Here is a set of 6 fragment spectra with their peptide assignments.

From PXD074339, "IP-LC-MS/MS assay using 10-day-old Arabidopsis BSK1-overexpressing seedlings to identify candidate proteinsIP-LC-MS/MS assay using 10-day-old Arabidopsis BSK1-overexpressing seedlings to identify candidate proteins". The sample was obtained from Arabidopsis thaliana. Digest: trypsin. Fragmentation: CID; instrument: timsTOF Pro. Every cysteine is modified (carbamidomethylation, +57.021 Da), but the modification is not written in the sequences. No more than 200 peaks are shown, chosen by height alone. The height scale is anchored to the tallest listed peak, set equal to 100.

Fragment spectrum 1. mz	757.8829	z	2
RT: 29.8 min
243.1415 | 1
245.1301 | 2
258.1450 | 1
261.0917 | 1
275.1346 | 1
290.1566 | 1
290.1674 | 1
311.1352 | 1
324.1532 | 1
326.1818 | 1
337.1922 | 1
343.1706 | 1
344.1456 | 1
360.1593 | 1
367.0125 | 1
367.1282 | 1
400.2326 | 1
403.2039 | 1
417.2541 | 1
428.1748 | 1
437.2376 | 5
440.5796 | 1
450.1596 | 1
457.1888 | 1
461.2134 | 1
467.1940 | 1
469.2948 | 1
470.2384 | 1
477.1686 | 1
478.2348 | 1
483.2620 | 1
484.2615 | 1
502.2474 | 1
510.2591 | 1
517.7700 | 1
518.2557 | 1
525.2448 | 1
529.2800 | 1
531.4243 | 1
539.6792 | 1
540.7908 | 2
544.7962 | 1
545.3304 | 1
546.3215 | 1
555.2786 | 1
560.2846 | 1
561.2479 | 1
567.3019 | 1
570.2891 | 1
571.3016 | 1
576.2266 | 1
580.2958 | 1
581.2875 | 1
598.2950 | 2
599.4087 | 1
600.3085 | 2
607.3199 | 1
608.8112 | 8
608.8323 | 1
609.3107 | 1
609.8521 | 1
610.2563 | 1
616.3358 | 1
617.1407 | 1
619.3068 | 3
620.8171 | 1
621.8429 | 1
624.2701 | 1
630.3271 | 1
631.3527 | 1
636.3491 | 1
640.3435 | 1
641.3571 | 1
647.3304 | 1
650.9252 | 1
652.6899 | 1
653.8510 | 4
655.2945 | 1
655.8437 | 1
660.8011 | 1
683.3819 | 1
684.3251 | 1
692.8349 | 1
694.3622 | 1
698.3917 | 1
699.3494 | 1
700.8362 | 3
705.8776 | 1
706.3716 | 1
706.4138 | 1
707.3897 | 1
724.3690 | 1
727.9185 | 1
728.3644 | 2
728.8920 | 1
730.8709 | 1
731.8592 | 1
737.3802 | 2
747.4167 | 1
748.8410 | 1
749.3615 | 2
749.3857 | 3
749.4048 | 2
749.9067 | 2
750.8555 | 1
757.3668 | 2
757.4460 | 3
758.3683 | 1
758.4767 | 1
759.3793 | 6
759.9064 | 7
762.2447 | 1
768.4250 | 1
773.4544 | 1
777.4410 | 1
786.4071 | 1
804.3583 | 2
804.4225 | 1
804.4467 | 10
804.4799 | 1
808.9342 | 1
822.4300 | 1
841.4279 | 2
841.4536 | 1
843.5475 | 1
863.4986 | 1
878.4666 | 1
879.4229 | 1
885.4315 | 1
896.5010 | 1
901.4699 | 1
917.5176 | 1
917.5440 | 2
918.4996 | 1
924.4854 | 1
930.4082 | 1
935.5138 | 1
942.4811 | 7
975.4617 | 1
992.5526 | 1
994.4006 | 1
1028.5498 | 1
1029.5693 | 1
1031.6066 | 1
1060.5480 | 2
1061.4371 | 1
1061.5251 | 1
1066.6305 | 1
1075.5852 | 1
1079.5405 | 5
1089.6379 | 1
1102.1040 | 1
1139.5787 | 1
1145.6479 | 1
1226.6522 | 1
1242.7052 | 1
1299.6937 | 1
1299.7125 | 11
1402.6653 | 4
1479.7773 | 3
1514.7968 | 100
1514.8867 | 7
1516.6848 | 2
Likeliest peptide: SQGPDLLGKTVEDR, 90%
Modifications: none; Calculated mass: 1513.7736 Da; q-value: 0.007
Annotation:
- 619.3068: y5
- 749.3857: p-NH3^2
- 245.1301: a3
- 598.2950: b6
- 804.4225: y7
- 896.5010: b9
- 518.2557: y4
- 747.4167: y6
- 1299.6937: y12
- 705.8776: y13-NH3^2
- 570.2891: a6
- 621.8429: y11^2
- 786.4071: y7-H2O
- 641.3571: y12-H2O^2
- 878.4666: b9-H2O
- 467.1940: b5-H2O
- 917.5176: y8

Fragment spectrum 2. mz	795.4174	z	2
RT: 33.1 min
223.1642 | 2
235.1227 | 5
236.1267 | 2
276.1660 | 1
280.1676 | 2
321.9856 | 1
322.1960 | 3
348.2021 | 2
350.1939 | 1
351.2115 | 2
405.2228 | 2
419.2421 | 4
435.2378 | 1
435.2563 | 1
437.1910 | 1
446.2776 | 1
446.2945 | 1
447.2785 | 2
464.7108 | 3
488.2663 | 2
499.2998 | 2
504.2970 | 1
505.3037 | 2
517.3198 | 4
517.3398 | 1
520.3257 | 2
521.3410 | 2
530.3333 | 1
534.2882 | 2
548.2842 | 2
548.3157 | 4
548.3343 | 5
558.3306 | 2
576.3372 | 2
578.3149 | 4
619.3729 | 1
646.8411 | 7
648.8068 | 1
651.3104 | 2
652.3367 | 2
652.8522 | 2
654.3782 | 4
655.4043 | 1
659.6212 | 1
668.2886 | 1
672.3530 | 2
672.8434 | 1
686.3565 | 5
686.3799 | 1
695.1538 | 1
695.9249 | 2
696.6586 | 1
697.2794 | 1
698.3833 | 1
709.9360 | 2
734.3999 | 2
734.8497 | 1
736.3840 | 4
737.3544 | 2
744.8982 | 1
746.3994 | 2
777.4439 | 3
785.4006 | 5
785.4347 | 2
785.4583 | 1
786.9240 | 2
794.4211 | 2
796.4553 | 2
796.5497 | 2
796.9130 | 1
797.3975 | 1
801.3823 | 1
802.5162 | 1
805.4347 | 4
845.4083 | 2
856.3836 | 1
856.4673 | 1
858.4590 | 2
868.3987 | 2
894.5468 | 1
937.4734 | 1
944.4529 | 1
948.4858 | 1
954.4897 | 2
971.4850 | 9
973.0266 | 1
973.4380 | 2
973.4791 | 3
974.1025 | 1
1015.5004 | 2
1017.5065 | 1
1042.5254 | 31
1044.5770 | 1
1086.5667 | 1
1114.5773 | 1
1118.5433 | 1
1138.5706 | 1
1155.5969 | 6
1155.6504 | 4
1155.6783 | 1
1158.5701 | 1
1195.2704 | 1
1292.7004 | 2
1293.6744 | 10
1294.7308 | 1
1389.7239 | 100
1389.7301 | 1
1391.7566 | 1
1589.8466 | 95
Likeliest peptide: TVPHLADAMHAAVTR, 99%
Modifications: none; Calculated mass: 1588.8144 Da; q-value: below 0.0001
Annotation:
- 1389.7239: y13
- 1589.8466: p
- 1042.5254: y10
- 971.4850: y9
- 646.8411: y12^2
- 1155.5969: y11
- 686.3565: y13-H2O^2
- 785.4006: y7
- 235.1227: PH internal
- 517.3198: y5
- 548.3157: b5
- 578.3149: y11^2
- 654.3782: y6
- 736.3840: y14-NH3^2
- 805.4347: b8
- 419.2421: PHLA internal
- 734.3999: b7
- 280.1676: b3-H2O
- 786.9240: p-NH3^2
- 499.2998: y5-H2O
- 236.1267: PH internal+i
- 447.2785: VPHL internal
- 435.2378: b4
- 744.8982: y14^2
- 1138.5706: y11-NH3
- 276.1660: y2
- 619.3729: b6
- 446.2776: y4
- 856.4673: y8

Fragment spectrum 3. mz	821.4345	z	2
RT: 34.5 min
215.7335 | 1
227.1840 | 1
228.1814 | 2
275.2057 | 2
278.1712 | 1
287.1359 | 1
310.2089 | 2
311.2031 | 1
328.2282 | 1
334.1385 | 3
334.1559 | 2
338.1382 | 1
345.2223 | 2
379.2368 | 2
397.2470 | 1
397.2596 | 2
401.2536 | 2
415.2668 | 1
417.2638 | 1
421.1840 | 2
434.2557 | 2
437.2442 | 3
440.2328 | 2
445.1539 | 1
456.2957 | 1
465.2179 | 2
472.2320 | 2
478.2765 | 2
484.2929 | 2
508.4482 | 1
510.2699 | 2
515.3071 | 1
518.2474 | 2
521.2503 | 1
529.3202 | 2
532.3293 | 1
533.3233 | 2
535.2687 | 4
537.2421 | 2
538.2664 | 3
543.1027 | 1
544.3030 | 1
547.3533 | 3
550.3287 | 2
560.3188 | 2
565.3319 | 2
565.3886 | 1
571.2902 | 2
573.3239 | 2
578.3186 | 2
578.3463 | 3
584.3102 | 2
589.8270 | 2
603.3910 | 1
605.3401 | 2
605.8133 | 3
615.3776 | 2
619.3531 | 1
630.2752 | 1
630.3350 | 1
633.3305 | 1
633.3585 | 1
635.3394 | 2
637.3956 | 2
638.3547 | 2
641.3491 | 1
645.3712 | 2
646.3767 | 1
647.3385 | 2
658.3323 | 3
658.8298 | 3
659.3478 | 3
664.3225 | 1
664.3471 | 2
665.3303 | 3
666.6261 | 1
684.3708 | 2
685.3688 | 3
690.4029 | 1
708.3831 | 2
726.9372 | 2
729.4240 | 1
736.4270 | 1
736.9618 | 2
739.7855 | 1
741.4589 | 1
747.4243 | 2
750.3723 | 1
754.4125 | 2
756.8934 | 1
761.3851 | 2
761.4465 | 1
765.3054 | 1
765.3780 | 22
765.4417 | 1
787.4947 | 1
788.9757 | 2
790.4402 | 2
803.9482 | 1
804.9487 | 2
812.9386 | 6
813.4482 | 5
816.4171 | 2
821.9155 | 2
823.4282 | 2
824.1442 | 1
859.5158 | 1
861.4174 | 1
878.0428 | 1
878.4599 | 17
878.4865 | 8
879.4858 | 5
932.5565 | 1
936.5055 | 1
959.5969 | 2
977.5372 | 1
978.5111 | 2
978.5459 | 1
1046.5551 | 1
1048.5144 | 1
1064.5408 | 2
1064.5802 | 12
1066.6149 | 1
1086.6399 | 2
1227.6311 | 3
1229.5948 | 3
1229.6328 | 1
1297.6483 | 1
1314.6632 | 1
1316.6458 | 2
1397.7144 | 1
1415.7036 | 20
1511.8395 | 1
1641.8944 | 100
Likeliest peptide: LLTSYSVLTCSNRK, 99%
Modifications: only the fixed ones; Calculated mass: 1640.8556 Da; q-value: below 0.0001
Annotation:
- 765.3780: y6
- 1415.7036: y12
- 878.4599: y7
- 812.9386: p-NH3^2
- 1227.6311: y10
- 605.8133: y10-NH3^2
- 1064.5408: y9
- 560.3188: b5-H2O
- 310.2089: b3-H2O
- 550.3287: a5
- 578.3186: b5
- 647.3385: b6-H2O
- 1046.5551: y9-H2O
- 328.2282: b3
- 338.1382: SYS internal
- 664.3225: y5
- 977.5372: y8
- 397.2470: b4-H2O
- 1297.6483: y11-NH3
- 861.4174: y7-NH3
- 417.2638: y3
- 859.5158: b8-H2O
- 978.5459: y8+i
- 1314.6632: y11
- 1397.7144: y12-H2O

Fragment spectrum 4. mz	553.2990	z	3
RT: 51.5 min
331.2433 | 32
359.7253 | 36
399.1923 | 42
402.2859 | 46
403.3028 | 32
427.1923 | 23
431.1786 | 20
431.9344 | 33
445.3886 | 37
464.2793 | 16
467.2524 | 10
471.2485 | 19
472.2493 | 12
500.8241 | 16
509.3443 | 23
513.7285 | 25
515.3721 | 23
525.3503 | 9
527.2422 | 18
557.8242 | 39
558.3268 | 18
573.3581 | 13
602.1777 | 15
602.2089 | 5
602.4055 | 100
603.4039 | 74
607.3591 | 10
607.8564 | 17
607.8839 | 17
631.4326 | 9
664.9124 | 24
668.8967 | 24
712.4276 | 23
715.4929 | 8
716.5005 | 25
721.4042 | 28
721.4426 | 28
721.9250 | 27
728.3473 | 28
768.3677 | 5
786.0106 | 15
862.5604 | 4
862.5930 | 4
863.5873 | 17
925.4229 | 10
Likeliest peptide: ESDLVDHFISLVKR, 99%
Modifications: none; Calculated mass: 1656.8835 Da; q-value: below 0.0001
Annotation:
- 602.4055: y5
- 603.4039: y5+i
- 402.2859: y3
- 557.8242: y9^2
- 721.4042: y12^2
- 427.1923: b4-H2O
- 515.3721: y4
- 712.4276: y12-H2O^2
- 558.3268: y9^2+i
- 607.3591: y10^2
- 925.4229: b8-H2O
- 715.4929: y6
- 862.5604: y7

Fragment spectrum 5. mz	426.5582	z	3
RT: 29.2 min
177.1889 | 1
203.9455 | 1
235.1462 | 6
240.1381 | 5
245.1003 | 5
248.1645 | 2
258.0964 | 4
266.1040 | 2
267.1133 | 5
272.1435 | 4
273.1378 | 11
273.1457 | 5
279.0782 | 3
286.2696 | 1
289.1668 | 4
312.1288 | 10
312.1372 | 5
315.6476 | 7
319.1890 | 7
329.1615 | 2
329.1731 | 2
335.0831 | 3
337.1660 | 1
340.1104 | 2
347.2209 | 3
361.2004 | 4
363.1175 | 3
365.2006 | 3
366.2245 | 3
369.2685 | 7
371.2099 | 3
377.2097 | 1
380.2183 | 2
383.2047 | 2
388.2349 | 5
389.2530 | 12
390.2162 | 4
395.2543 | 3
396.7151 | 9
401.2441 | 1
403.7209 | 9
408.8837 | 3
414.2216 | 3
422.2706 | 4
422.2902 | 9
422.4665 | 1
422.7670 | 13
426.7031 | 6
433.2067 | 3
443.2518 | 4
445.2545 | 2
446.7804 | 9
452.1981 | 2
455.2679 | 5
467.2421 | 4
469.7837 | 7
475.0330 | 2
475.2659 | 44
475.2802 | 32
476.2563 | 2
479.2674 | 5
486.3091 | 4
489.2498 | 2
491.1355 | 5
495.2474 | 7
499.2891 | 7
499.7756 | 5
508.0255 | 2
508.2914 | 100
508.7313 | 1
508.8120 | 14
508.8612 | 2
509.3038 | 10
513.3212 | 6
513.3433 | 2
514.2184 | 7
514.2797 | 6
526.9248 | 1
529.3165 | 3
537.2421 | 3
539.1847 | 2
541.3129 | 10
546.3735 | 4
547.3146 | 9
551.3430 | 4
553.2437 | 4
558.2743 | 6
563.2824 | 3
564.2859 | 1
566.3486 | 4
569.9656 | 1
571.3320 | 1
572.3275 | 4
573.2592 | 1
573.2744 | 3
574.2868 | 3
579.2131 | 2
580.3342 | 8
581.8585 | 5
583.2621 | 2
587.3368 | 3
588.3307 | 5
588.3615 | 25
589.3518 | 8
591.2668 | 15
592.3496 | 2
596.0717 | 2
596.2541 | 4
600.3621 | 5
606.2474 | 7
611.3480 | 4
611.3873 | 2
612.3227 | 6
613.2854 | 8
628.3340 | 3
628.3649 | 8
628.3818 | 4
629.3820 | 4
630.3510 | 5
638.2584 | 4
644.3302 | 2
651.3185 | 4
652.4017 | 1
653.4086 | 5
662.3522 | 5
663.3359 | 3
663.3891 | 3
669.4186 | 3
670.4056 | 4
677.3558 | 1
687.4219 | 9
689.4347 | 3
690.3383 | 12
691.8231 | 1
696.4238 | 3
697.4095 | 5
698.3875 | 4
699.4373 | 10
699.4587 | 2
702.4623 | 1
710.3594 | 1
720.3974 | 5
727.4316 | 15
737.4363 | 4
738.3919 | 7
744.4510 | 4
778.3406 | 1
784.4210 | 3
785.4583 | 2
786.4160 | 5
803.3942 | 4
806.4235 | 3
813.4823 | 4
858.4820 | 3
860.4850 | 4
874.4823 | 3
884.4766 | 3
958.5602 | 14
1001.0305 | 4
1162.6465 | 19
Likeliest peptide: DFGDRVISVNR, 99%
Modifications: none; Calculated mass: 1276.6524 Da; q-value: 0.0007
Annotation:
- 508.2914: y9^2
- 475.2659: y4
- 588.3615: y5
- 1162.6465: y10
- 591.2668: b5
- 958.5602: y8
- 690.3383: b6
- 687.4219: y6
- 499.2891: y9-H2O^2
- 499.7756: y9-NH3^2
- 388.2349: y3
- 422.2706: y7^2
- 670.4056: y6-NH3
- 272.1435: y2-NH3
- 289.1668: y2
- 669.4186: y6-H2O
- 371.2099: y3-NH3
- 329.1615: GDR internal
- 571.3320: y5-NH3
- 573.2592: b5-H2O

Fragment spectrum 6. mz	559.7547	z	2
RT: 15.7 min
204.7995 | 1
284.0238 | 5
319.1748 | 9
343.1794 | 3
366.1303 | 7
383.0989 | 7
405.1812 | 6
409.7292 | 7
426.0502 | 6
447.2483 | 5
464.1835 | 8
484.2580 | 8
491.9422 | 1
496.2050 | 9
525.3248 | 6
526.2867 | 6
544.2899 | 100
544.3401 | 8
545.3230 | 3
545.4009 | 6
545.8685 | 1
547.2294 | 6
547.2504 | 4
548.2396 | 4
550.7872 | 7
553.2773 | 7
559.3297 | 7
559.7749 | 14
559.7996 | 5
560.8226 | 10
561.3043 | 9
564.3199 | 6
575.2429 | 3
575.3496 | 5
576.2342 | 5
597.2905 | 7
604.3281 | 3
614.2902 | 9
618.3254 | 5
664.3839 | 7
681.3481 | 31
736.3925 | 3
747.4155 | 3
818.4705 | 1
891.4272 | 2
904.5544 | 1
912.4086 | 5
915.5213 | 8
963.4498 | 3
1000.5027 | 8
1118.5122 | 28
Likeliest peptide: (-17.03)-QYYHPSNAR, 85%
Modifications: cyclisation to pyroglutamate on the N-terminus; Calculated mass: 1117.4941 Da; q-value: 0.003
Annotation:
- 544.2899: y5
- 681.3481: y6
- 464.1835: b8-NH3^2